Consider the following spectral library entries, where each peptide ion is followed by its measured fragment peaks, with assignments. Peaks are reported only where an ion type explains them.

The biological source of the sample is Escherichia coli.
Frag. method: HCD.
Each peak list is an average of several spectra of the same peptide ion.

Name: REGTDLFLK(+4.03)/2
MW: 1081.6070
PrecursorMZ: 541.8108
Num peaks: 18
84.045 6 immonium E-H2O
86.097 97 immonium L/I
102.056 5 immonium E
120.081 100 immonium F
133.127 35 y1-H2O
134.111 39 y1-NH3
151.138 55 y1
246.210 5 y2-H2O
264.222 27 y2
524.375 7 y4
559.248 75 b5
655.311 5 b6-NH3
672.331 65 b6
791.410 29 a7
819.405 49 b7
904.497 23 a8
932.478 12 b8
933.493 5 b8 M+1
Match confidence: confident, 99%